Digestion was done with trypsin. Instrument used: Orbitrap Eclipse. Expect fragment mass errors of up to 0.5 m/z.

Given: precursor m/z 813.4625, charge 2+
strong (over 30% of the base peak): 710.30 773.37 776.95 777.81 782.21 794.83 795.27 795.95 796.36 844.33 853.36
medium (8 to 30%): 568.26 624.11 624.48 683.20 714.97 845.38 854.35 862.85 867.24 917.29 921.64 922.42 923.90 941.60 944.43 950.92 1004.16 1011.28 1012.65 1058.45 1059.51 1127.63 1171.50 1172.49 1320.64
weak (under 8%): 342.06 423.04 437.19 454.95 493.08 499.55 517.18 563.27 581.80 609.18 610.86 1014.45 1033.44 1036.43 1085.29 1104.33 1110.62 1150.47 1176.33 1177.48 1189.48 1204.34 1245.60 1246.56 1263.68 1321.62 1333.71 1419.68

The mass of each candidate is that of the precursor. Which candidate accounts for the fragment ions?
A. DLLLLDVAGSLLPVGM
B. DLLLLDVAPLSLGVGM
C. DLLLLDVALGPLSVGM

The peptide is DLLLLDVAPLSLGVGM (B).

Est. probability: 99%
Assigned peaks: {"y6": 563.27, "y8": 773.37, "y9": 844.33, "y11": 1058.45, "y12": 1171.50, "b3": 342.06, "b5": 568.26, "b6": 683.20, "b7": 782.21, "b8": 853.36, "b11": 1150.47, "b12": 1263.68, "b13": 1320.64, "b14": 1419.68, "b4-H2O": 437.19, "b12-H2O": 1245.60, "y9 isotope": 845.38, "b8 isotope": 854.35, "b13 isotope": 1321.62}